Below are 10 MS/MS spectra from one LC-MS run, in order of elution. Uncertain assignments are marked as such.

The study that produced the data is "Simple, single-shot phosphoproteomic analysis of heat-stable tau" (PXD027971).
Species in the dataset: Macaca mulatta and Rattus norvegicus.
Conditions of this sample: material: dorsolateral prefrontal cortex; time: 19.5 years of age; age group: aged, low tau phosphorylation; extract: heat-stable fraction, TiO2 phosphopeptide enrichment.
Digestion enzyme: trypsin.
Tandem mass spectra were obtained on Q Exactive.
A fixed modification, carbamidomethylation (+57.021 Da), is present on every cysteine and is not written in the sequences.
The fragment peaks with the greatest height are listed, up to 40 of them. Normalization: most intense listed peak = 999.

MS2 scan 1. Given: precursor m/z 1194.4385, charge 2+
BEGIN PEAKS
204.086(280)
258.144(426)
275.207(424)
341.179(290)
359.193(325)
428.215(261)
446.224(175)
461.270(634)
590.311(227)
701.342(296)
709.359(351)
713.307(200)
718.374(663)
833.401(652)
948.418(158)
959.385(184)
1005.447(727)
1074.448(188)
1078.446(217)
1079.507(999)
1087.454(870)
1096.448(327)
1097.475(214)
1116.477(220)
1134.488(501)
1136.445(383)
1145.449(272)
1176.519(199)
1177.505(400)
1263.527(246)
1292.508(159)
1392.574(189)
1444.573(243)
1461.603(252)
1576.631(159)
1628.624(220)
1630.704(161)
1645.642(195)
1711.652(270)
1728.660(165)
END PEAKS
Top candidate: TGVTSTS[Phospho]DS[Phospho]EEEGDDQEGEKK
Match probability: 60%
Lower-ranked matches: TGVTST[Phospho]SDS[Phospho]EEEGDDQEGEKK (prob. 20%); TGVTS[Phospho]TSDS[Phospho]EEEGDDQEGEKK (prob. 15%)
Same sequence; the site is what is uncertain.
Peak identities for the leading candidate:
- b3+, 258.144
- y2+, 275.207
- b4-H2O+, 341.179
- b4+, 359.193
- b5-H2O+, 428.215
- b5+, 446.224
- y4+, 461.270
- y5+, 590.311
- y6-NH3+, 701.342
- y6+, 718.374
- y7+, 833.401
- y8+, 948.418
- y9+, 1005.447
- y10-H2O+, 1116.477
- y10+, 1134.488
- p-H3PO4++, 1145.449
- y11+, 1263.527
- y12+, 1392.574
- y13-H3PO4+, 1461.603
- y14-H3PO4+, 1576.631

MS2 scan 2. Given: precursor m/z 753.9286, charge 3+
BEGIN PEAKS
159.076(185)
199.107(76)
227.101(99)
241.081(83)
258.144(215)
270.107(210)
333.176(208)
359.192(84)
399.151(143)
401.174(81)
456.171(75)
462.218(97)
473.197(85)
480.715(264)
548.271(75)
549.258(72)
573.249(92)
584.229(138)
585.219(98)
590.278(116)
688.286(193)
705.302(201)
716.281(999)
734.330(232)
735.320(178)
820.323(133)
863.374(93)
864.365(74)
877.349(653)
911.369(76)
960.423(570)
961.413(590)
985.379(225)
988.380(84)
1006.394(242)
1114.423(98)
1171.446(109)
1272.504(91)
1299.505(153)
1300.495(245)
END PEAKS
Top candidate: TGVTSTS[Phospho]DS[Phospho]EEEGDDQEGEK
Match probability: 25%
Lower-ranked matches: TGVTS[Phospho]TSDS[Phospho]EEEGDDQEGEK (prob. 20%); TGVTS[Phospho]TS[Phospho]DSEEEGDDQEGEK (prob. 15%); TGVTST[Phospho]SDS[Phospho]EEEGDDQEGEK (prob. 15%)
Same sequence; the site is what is uncertain.
Peak identities for the leading candidate:
- b2+, 159.076
- b3+, 258.144
- y3+, 333.176
- b4+, 359.192
- y4+, 462.218
- y5-NH3+, 573.249
- y5+, 590.278
- y6+, 705.302
- y7+, 820.323
- y8+, 877.349
- y9-H2O+, 988.380
- y9+, 1006.394

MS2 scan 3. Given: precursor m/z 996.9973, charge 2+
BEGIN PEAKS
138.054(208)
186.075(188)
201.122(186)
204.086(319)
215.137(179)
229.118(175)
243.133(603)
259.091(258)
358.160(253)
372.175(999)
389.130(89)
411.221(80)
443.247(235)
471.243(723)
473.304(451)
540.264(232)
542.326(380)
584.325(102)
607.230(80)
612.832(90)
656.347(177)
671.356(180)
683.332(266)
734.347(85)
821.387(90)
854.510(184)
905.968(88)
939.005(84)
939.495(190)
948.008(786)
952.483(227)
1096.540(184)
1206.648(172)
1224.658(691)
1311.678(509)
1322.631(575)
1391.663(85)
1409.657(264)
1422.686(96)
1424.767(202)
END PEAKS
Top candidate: IEEVLSPEGSPSKS[Phospho]PTKK
Match probability: 95%
Monoisotopic mass: 1991.9817 Da
Peak identities:
- internal LS, 201.122
- a2+, 215.137
- internal EV, 229.118
- b2+, 243.133
- internal EE, 259.091
- internal EEV, 358.160
- b3+, 372.175
- a4+, 443.247
- b4+, 471.243
- y4+, 473.304
- y5-H3PO4+, 542.326
- b5+, 584.325
- y12-H3PO4++, 612.832
- y13-H3PO4++, 656.347
- b6+, 671.356
- y8-H3PO4+, 854.510
- p-H3PO4++, 948.008
- y8+, 952.483
- y10+, 1096.540
- y12-H3PO4+, 1224.658
- y13-H3PO4+, 1311.678
- y12+, 1322.631
- y13-H2O+, 1391.663
- y13+, 1409.657
- y14-H3PO4+, 1424.767

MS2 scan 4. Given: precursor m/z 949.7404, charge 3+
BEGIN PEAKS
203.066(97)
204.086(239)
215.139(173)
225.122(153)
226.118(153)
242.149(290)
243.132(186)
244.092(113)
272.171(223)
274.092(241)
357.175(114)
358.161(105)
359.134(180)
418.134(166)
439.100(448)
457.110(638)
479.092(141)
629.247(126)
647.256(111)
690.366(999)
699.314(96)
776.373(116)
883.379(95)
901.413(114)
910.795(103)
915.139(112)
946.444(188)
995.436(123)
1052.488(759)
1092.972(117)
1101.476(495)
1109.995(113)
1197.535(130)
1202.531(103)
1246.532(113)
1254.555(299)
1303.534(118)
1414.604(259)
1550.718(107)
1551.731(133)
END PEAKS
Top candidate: LQDSSDPDTGSEEEGSSRLS[Phospho]PPHSPR
Match probability: 60%
Lower-ranked matches: LQDSSDPDTGSEEEGSS[Phospho]RLSPPHSPR (prob. 10%); LQDSSDPDTGSEEEGS[Phospho]SRLSPPHSPR (prob. 10%); LQDSSDPDTGS[Phospho]EEEGSSRLSPPHSPR (prob. 5%)
Same sequence; the site is what is uncertain.
Peak identities for the leading candidate:
- internal DS, 203.066
- b2-NH3+, 225.122
- b2+, 242.149
- internal QD, 244.092
- y2+, 272.171
- b3+, 357.175
- y6+, 690.366
- y18-H3PO4++, 946.444
- y18++, 995.436
- y20-H3PO4++, 1052.488
- y20++, 1101.476
- y21-H3PO4++, 1109.995
- y24-H3PO4++, 1254.555
- y24++, 1303.534

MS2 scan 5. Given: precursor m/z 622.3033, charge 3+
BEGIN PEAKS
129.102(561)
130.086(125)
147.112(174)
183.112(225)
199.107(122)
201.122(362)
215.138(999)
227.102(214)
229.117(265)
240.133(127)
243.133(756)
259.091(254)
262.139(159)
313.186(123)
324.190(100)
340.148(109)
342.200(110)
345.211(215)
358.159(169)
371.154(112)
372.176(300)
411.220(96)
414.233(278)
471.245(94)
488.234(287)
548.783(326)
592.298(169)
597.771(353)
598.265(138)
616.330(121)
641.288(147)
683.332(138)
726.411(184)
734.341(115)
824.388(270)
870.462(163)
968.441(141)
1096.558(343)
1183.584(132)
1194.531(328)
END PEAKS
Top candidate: IEEVLSPEGSPSKS[Phospho]PTK
Match probability: 95%
Monoisotopic mass: 1863.8867 Da
Peak identities:
- y1-H2O+, 129.102
- y1-NH3+, 130.086
- y1+, 147.112
- internal LS-H2O, 183.112
- internal PT, 199.107
- internal LS, 201.122
- a2+, 215.138
- internal PE, 227.102
- internal EV, 229.117
- b2+, 243.133
- internal EE, 259.091
- internal PSK, 313.186
- internal EVL-H2O, 324.190
- internal EEV-H2O, 340.148
- internal EVL, 342.200
- y3+, 345.211
- internal EEV, 358.159
- internal SPEG, 371.154
- b3+, 372.176
- y4-H3PO4+, 414.233
- b4+, 471.245
- y11-H3PO4++, 548.783
- y12-H3PO4++, 592.298
- y11++, 597.771
- y12++, 641.288
- y7-H3PO4+, 726.411
- y7+, 824.388
- y9-H3PO4+, 870.462
- y9+, 968.441
- y11-H3PO4+, 1096.558
- y12-H3PO4+, 1183.584
- y11+, 1194.531

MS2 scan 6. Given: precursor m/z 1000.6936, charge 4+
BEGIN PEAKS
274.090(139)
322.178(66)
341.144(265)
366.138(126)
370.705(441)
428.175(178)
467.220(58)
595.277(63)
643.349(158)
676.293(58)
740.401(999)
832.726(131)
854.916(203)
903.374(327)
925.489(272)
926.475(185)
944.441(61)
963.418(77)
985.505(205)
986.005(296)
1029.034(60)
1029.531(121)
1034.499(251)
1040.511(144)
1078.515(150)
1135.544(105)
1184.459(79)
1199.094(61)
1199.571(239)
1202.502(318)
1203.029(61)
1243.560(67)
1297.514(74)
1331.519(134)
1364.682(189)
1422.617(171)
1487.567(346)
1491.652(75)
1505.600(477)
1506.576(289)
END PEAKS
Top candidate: EEVDEDRDVDESSPQDSPPSRVS[Phospho]PVQDGQPPQTAAR
Match probability: 70%
Lower-ranked matches: EEVDEDRDVDESSPQDSPPS[Phospho]RVSPVQDGQPPQTAAR (prob. 15%)
Same sequence; the site is what is uncertain.
Peak identities for the leading candidate:
- y6++, 322.178
- internal PQD, 341.144
- y7++, 370.705
- b7-H2O++, 428.175
- y6+, 643.349
- y7+, 740.401
- y9+, 925.489
- y19-H3PO4++, 985.505
- y19-H3PO4++ M+1, 986.005
- y20-H3PO4++, 1029.034
- y20-H3PO4++ M+1, 1029.531
- y19++, 1034.499
- y10+, 1040.511
- y21++, 1135.544
- b10-H2O+, 1184.459
- y23-H3PO4++, 1199.094
- y22++, 1199.571
- b11+, 1331.519
- y13+, 1364.682
- b13-H2O+, 1487.567
- b13+, 1505.600

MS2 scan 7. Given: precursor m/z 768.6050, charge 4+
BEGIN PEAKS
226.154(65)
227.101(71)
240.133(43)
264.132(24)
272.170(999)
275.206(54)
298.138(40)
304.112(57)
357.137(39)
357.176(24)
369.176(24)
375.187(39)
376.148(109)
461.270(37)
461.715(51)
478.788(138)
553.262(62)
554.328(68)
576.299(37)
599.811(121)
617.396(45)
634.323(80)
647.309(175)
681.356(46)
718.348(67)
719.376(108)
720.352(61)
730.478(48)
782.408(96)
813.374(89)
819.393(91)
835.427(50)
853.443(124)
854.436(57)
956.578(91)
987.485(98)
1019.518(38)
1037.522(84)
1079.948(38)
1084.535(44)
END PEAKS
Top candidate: ATKPSPAEAPSPTASPSGDAS[Phospho]PPATAPYDPR
Match probability: 45%
Lower-ranked matches: ATKPSPAEAPSPTAS[Phospho]PSGDASPPATAPYDPR (prob. 35%); ATKPSPAEAPSPTASPS[Phospho]GDASPPATAPYDPR (prob. 5%)
Same sequence; the site is what is uncertain.
Peak identities for the leading candidate:
- internal KP, 226.154
- y2+, 272.170
- internal PAE, 298.138
- internal PSGD, 357.137
- internal SPTA, 357.176
- internal PAEA, 369.176
- internal PYD, 376.148
- internal PSPAEA, 553.262
- y5+, 647.309
- y6+, 718.348
- b8+, 782.408
- y7+, 819.393
- b9-H2O+, 835.427
- b9+, 853.443
- y9+, 987.485
- b11-H2O+, 1019.518
- b11+, 1037.522
- y10+, 1084.535

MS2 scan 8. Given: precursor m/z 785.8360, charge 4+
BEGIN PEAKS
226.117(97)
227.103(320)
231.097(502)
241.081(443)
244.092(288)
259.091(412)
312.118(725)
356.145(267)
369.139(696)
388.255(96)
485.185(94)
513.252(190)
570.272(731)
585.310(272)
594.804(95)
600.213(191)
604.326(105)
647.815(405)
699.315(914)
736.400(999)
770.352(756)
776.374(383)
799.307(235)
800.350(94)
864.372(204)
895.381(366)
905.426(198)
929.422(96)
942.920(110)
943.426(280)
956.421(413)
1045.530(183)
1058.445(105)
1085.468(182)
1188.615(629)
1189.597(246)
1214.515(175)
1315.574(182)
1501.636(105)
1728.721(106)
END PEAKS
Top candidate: EEAGAPEEEDAQGPTKADTEEWAEGGGHSR
Match probability: 90%
Monoisotopic mass: 3139.3239 Da
Peak identities:
- internal GAP, 226.117
- internal PE, 227.103
- a2+, 231.097
- b2-H2O+, 241.081
- internal EGG, 244.092
- b2+, 259.091
- b3-H2O+, 312.118
- internal PEE, 356.145
- b4-H2O+, 369.139
- internal PEEE, 485.185
- y5+, 513.252
- y6+, 570.272
- internal PEEED, 600.213
- y7+, 699.315
- y8+, 770.352
- y18++, 942.920
- y9+, 956.421
- y10+, 1085.468
- y11+, 1214.515
- y12+, 1315.574
- y14+, 1501.636

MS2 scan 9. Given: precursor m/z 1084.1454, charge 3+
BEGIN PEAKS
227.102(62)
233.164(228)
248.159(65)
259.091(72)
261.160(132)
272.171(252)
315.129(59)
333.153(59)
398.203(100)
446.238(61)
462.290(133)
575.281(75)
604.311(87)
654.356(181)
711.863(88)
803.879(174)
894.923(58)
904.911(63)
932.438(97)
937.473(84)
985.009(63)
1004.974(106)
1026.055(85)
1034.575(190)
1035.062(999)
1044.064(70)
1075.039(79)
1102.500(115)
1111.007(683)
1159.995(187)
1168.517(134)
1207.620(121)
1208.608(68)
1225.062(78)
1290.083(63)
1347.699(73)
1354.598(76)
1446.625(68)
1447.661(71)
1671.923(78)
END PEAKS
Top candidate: LFGQEELDPDSLSDAS[Phospho]GSDGGRGPEPGVEPR
Match probability: 55%
Lower-ranked matches: LFGQEELDPDSLSDASGS[Phospho]DGGRGPEPGVEPR (prob. 30%)
Same sequence; the site is what is uncertain.
Peak identities for the leading candidate:
- internal PE, 227.102
- a2+, 233.164
- internal EE, 259.091
- b2+, 261.160
- y2+, 272.171
- internal GQE, 315.129
- internal FGQ, 333.153
- b4+, 446.238
- b5+, 575.281
- y12++, 604.311
- y6+, 654.356
- y17-H3PO4++, 803.879
- y19-H3PO4++, 904.911
- b8+, 932.438
- y9+, 937.473
- y21-H3PO4++, 1004.974
- y23-H3PO4++, 1111.007
- y23++, 1159.995
- y24-H3PO4++, 1168.517
- y12+, 1207.620
- y25-H3PO4++, 1225.062

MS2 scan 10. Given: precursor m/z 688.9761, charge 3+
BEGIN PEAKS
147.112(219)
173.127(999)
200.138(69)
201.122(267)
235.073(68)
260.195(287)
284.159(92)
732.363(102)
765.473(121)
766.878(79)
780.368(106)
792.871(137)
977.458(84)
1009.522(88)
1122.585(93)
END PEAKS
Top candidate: SLM[Oxidation]SS[Phospho]PEDLTKDFEELK
Match probability: 90%
Lower-ranked matches: SLM[Oxidation]S[Phospho]SPEDLTKDFEELK (prob. 5%)
Same sequence; the site is what is uncertain.
Monoisotopic mass: 2063.9010 Da
Peak identities for the leading candidate:
- y1+, 147.112
- a2+, 173.127
- b2+, 201.122
- internal M[Oxidation]S, 235.073
- y2+, 260.195
- b3-CH4SO+, 284.159
- y12++, 732.363
- y13-H3PO4++, 766.878
- y6+, 780.368
- y8+, 1009.522
- y9+, 1122.585